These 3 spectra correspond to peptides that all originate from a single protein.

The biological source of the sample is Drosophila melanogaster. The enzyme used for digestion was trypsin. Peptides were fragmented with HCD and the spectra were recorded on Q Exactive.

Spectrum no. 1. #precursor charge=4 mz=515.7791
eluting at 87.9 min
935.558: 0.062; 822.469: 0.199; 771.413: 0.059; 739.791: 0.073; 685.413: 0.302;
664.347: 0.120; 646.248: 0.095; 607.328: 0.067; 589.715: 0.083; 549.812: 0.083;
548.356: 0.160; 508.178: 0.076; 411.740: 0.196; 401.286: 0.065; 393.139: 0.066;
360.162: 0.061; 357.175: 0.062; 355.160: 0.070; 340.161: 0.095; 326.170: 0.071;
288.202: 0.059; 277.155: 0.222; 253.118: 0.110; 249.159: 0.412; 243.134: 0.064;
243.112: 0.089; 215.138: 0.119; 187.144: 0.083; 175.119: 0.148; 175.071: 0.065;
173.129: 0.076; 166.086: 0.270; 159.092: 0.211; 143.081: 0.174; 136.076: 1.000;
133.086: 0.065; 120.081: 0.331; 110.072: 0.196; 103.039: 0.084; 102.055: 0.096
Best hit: IYIETLNDYLHHFILR
Conf.: near certain
Peaks accounted for:
  175.119 y1
  288.202 y2
  401.286 y3
  548.356 y4
  685.413 y5
  822.469 y6
  411.740 y6++
  935.558 y7
  549.812 y8++
  607.328 y9++
  664.347 y10++
  771.413 y12++
  277.155 b2
  249.159 a2
  187.144 int TL-CO
  215.138 int TL
  243.134 int IE
  393.139 int NDY
  102.055 imm. E
  110.072 imm. H
  120.081 imm. F
  136.076 imm. Y

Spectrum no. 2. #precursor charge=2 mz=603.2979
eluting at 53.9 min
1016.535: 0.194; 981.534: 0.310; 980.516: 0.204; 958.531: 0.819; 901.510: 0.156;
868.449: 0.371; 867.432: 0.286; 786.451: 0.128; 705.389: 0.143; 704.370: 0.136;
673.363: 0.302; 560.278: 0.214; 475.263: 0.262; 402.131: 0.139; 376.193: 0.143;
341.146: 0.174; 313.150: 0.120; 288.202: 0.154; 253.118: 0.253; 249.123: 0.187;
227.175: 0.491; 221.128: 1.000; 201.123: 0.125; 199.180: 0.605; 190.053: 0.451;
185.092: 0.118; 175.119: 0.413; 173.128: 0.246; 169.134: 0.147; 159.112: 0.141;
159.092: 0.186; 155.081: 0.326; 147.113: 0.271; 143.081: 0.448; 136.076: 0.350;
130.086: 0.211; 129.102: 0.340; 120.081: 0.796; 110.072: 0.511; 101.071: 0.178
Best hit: [Acetyl]-M[Oxidation]ETLLEQQR
Conf.: near certain
Peaks accounted for:
  175.119 y1
  560.278 y4
  673.363 y5
  786.451 y6
  1016.535 y8
  190.053 b1
  402.131 b3-H2O
  101.071 imm. Q

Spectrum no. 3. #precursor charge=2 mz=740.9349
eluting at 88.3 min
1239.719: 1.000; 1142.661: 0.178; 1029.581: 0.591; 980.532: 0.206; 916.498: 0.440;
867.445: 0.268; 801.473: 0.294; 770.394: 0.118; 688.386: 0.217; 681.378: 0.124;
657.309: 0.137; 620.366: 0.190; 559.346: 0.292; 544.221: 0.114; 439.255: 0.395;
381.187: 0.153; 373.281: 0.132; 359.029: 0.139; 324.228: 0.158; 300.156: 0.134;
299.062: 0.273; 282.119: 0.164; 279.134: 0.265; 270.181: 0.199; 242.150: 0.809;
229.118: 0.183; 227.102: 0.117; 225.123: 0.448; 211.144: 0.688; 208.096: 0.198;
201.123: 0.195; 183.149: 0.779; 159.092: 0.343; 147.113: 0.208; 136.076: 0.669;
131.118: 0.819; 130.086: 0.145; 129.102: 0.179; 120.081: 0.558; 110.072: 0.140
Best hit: IQPLLDLEGELLK
Conf.: near certain
Peaks accounted for:
  147.113 y1
  373.281 y3
  559.346 y5
  688.386 y6
  801.473 y7
  916.498 y8
  1029.581 y9
  1142.661 y10
  1239.719 y11
  620.366 y11++
  242.150 b2
  129.102 y1-H2O
  130.086 y1-NH3
  225.123 b2-NH3
  300.156 int LEG
  324.228 int PLL
  439.255 int PLLD
  681.378 int PLLDLE

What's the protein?
Splicing factor 3A subunit 3 (noi, O46106).

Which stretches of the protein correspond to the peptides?
METLLEQQR (1-9), IYIETLNDYLHHFILR (183-198), IQPLLDLEGELLK (199-211).

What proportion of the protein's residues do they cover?
They account for 38 of the protein's 503 residues (8%).